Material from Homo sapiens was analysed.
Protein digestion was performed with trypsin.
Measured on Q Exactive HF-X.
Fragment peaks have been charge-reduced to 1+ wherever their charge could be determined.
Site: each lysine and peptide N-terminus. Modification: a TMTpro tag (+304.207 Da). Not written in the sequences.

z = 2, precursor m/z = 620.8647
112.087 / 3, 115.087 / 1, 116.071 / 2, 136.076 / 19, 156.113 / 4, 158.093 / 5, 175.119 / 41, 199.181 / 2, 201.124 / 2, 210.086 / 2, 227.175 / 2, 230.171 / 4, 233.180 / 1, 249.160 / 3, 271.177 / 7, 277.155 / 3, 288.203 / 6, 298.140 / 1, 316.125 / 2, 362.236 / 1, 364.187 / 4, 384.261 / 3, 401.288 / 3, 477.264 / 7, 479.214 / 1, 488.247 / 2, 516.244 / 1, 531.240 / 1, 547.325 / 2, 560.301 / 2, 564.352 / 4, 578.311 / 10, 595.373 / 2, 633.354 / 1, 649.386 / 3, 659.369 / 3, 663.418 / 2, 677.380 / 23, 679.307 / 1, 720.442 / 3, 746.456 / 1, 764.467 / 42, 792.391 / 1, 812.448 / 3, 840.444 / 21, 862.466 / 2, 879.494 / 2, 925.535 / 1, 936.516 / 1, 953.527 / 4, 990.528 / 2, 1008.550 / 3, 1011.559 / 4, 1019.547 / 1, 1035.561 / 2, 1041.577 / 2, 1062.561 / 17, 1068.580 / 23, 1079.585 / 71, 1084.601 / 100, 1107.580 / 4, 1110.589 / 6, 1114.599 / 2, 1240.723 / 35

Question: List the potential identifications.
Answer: GDTVYILR
P(correct): 0.99

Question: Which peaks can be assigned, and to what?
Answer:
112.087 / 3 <immonium R-NH3>, 115.087 / 1 <?>, 116.071 / 2 <?>, 136.076 / 19 <immonium Y>, 156.113 / 4 <?>, 158.093 / 5 <y1-NH3>, 175.119 / 41 <y1>, 199.181 / 2 <?>, 201.124 / 2 <?>, 210.086 / 2 <?>, 227.175 / 2 <?>, 230.171 / 4 <?>, 233.180 / 1 <?>, 249.160 / 3 <?>, 271.177 / 7 <y2-NH3>, 277.155 / 3 <?>, 288.203 / 6 <y2>, 298.140 / 1 <?>, 316.125 / 2 <?>, 362.236 / 1 <b1>, 364.187 / 4 <int TVY>, 384.261 / 3 <y3-NH3>, 401.288 / 3 <y3>, 477.264 / 7 <b2>, 479.214 / 1 <int DTVY>, 488.247 / 2 <?>, 516.244 / 1 <?>, 531.240 / 1 <?>, 547.325 / 2 <y4-NH3>, 560.301 / 2 <b3-H2O>, 564.352 / 4 <y4>, 578.311 / 10 <b3>, 595.373 / 2 <?>, 633.354 / 1 <?>, 649.386 / 3 <a4>, 659.369 / 3 <b4-H2O>, 663.418 / 2 <y5>, 677.380 / 23 <b4>, 679.307 / 1 <?>, 720.442 / 3 <?>, 746.456 / 1 <y6-H2O>, 764.467 / 42 <y6>, 792.391 / 1 <?>, 812.448 / 3 <a5>, 840.444 / 21 <b5>, 862.466 / 2 <y7-NH3>, 879.494 / 2 <y7>, 925.535 / 1 <a6>, 936.516 / 1 <?>, 953.527 / 4 <b6>, 990.528 / 2 <?>, 1008.550 / 3 <?>, 1011.559 / 4 <?>, 1019.547 / 1 <?>, 1035.561 / 2 <?>, 1041.577 / 2 <?>, 1062.561 / 17 <?>, 1068.580 / 23 <?>, 1079.585 / 71 <?>, 1084.601 / 100 <?>, 1107.580 / 4 <?>, 1110.589 / 6 <?>, 1114.599 / 2 <?>, 1240.723 / 35 <p>

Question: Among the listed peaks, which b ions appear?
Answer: b1, b2, b3, b4, b5 and b6.